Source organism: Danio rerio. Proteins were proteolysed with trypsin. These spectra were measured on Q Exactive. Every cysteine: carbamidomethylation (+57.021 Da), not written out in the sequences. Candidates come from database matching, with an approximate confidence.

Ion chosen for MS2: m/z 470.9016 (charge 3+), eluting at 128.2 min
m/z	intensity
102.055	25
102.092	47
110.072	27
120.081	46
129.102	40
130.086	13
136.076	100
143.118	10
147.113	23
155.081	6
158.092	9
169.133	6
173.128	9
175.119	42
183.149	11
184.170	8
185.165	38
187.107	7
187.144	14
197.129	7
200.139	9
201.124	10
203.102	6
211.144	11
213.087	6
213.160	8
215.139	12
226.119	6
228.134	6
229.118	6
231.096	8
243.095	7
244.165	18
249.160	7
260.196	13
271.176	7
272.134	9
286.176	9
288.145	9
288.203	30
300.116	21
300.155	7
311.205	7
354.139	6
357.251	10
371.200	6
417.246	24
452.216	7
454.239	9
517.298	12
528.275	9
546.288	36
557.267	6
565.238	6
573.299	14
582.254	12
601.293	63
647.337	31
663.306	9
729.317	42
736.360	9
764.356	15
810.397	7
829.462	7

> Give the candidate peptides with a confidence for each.
DRVTEYTEELR (99%)

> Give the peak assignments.
y1 (175.119), y2 (288.203), y3 (417.246), y4 (546.288), y5 (647.337), y6 (810.397), b2 (272.134), b3 (371.200), b5 (601.293), b6 (764.356), y1-NH3 (158.092), y2-NH3 (271.176), y4-H2O (528.275), b4-H2O (454.239), a5 (573.299), a6 (736.360), immonium E (102.055), immonium Y (136.076)

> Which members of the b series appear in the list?
b2, b3, b5 and b6.

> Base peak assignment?
m/z 136.076, ion immonium Y, the immonium ion of tyrosine.

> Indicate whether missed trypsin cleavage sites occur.
The number of missed sites is 1: after R2.

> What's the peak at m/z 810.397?
The m/z 810.397 peak is y6, meaning the last 6 residues (YTEELR), charge 1+.